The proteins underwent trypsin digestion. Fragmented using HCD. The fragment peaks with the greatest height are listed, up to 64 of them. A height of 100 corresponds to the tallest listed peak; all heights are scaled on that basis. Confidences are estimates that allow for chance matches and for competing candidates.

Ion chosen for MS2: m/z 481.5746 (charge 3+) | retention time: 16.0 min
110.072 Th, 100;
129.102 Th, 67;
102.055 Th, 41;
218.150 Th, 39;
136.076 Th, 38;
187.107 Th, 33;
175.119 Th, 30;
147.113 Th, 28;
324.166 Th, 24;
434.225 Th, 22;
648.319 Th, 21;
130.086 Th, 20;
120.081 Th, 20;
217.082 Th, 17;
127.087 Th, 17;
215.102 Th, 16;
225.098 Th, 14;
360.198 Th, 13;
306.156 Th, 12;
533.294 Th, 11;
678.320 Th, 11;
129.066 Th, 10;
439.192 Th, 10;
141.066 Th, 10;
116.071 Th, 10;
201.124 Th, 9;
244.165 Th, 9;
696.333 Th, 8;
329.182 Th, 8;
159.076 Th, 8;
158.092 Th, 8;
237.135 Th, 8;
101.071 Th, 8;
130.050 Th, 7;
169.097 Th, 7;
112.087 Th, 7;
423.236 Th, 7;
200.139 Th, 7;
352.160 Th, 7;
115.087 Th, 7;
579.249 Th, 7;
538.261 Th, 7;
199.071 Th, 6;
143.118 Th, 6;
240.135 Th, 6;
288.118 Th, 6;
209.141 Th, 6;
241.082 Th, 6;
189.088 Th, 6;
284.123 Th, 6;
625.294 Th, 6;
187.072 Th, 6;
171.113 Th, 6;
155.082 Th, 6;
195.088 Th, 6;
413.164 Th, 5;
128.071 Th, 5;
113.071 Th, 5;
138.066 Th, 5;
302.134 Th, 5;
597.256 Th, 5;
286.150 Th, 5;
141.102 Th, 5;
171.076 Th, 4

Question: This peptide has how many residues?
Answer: It contains 14 residues.

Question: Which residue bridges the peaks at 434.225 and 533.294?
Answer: Gap 99.069: valine (V), residue mass 99.068.

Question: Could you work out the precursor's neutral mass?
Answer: Evaluating 3 × (m/z − 1.00728) gives 1441.702 Da.

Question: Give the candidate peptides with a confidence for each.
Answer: VSHVDSAVDVSEAK (almost certain)

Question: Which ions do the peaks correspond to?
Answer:
  147.113 y1
  218.150 y2
  434.225 y4
  533.294 y5
  648.319 y6
  187.107 b2
  324.166 b3
  423.236 b4
  538.261 b5
  625.294 b6
  696.333 b7
  129.102 y1-H2O
  130.086 y1-NH3
  200.139 y2-H2O
  201.124 y2-NH3
  329.182 y3-H2O
  169.097 b2-H2O
  306.156 b3-H2O
  678.320 b7-H2O
  141.066 internal SA-H2O
  143.118 internal AV-CO
  159.076 internal SA
  171.113 internal AV
  189.088 internal SE-CO
  199.071 internal SE-H2O
  209.141 internal HV-CO
  215.102 internal VD
  217.082 internal SE
  225.098 internal SH
  237.135 internal HV
  284.123 internal VDS-H2O
  288.118 internal SEA
  302.134 internal VDS
  352.160 internal HVD
  439.192 internal SHVD
  102.055 E immonium
  110.072 H immonium